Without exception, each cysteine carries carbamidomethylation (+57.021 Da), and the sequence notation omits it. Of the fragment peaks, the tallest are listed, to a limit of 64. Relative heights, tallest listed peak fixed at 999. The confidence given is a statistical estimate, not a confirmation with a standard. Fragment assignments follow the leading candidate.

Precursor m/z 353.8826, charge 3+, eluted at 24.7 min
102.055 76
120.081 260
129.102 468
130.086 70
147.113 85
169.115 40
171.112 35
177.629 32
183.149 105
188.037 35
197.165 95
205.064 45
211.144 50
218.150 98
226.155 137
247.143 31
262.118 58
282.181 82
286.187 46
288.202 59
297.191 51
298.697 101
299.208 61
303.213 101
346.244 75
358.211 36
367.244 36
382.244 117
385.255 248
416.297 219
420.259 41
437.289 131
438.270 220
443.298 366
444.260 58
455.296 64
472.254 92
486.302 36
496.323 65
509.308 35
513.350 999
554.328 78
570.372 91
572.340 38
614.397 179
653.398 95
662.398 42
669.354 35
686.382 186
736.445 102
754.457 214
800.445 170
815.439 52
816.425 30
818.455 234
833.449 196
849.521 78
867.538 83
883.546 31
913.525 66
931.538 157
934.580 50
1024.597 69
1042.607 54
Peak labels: 129.102 [y1-H2O]; 130.086 [y1-NH3]; 147.113 [y1]; 282.181 [b3-NH3]; 286.187 [y2-NH3]; 298.697 [y5-H2O++]; 299.208 [b3]; 303.213 [y2]; 367.244 [internal PIR]; 382.244 [b4-CH4SO]; 416.297 [y3]; 496.323 [y4-NH3]; 513.350 [y4]; 614.397 [y5]; 754.457 [y7-CH4SO]; 800.445 [y7-H2O]; 818.455 [y7]; 867.538 [y8-CH4SO]; 913.525 [b8]; 931.538 [y8]
ID: KLGM[Oxidation]TPIRK
Estimated probability: 99%
Other possibilities: nothing close
Formula: C46H86N14O12S | Calculated monoisotopic mass: 1058.6270 Da | Precursor error: -1.0 ppm | Bond coverage: 8 of 8 | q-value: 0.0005 | Source protein: Structural maintenance of chromosomes flexible hinge domain-containing protein 1 (SMCHD1, A6NHR9) | Order taken from the database: none

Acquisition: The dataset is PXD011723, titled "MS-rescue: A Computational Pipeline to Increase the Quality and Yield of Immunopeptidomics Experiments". The sample was sourced from Homo sapiens. Protease: none. Instrument of acquisition: Orbitrap Fusion Lumos.